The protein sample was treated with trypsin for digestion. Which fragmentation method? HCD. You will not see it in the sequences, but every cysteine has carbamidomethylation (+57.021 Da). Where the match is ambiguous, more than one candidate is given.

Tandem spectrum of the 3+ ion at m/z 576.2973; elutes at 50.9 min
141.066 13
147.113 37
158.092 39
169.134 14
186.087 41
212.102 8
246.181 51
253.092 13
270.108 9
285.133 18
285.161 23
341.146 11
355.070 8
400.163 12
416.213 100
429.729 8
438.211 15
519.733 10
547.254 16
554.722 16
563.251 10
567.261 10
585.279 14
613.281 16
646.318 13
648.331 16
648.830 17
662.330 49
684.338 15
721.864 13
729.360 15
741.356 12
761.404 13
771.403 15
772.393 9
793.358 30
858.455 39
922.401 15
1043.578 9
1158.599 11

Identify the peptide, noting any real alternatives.
* NAVFHDGKPVTAEDVK - 99%

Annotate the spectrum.
147.113: y1, 246.181: y2, 662.330: y6, 761.404: y7, 858.455: y8, 429.729: y8 2+, 1043.578: y10, 1158.599: y11, 648.331: y12 2+, 721.864: y13 2+, 771.403: y14 2+, 186.087: b2, 741.356: b14 2+, 158.092: a2, 253.092: int(HD), 285.133: int(FH), 400.163: int(FHD), 438.211: int(HDGK), 613.281: int(PVTAED), 648.830: y12 2+ isotope
Probable co-eluting peptide: AGTEMVM[Oxidation]PGDK, charge 2, m/z 576.26; its peaks: 416.213: y4, 563.251: y5, 793.358: y7, 922.401: y8